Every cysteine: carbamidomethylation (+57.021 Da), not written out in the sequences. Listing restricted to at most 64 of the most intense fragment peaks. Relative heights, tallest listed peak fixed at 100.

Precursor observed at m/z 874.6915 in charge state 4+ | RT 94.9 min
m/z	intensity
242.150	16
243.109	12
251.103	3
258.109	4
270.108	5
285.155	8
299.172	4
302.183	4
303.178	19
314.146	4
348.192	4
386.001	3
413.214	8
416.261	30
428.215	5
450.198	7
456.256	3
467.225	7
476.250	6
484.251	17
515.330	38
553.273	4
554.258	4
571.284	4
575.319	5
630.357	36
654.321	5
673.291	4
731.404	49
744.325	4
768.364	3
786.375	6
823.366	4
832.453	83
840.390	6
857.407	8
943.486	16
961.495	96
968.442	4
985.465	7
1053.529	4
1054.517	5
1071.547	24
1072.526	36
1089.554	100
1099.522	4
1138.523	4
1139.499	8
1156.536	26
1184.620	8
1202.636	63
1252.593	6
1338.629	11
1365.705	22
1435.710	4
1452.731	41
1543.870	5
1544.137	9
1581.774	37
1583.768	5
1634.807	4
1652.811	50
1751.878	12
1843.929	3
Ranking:
  GLNQASTNAQNGISFIQVAESYLQETTDVIQR - 99%
Theoretical neutral mass: 3494.7278 Da
Error: +2.6 ppm
Matched intensity: 94%
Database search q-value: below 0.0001
Observed mass: 3494.737 Da
Matched peaks: [(1089.554, "y9"), (961.495, "y8"), (832.453, "y7"), (1202.636, "y10"), (1652.811, "y14"), (731.404, "y6"), (1452.731, "y12"), (515.330, "y4"), (1581.774, "y13"), (1072.526, "y9-NH3"), (630.357, "y5"), (416.261, "y3"), (1156.536, "b12"), (1071.547, "y9-H2O"), (1365.705, "y11"), (303.178, "y2"), (484.251, "b5"), (943.486, "y8-H2O"), (242.150, "internal IQ"), (1751.878, "y15"), (243.109, "internal NQ"), (1338.629, "b14-H2O"), (285.155, "b3"), (1139.499, "b12-NH3"), (1184.620, "y10-H2O"), (857.407, "b9"), (413.214, "b4"), (467.225, "b5-NH3"), (985.465, "b10"), (840.390, "b9-NH3"), (476.250, "internal SFIQ"), (786.375, "b8"), (1252.593, "b13-NH3"), (428.215, "internal QVAE"), (654.321, "b7-H2O"), (314.146, "internal NQA"), (1099.522, "b11"), (258.109, "internal QE"), (571.284, "b6"), (348.192, "internal ISF"), (299.172, "internal QVA"), (554.258, "b6-NH3"), (968.442, "b10-NH3"), (1138.523, "b12-H2O"), (1435.710, "y12-NH3"), (1634.807, "y14-H2O"), (553.273, "b6-H2O"), (251.103, "internal SY"), (768.364, "b8-H2O"), (1843.929, "b18"), (456.256, "a5")]

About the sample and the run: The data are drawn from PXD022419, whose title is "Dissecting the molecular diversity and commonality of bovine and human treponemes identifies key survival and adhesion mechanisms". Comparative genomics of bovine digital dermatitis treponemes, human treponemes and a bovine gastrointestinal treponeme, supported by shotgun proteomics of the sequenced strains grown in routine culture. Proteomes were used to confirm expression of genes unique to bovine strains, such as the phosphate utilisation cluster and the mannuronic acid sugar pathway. The sample: organism: Treponema phagedenis; material: cell pellet. The proteins were cleaved with trypsin. Analysis was carried out on Q Exactive.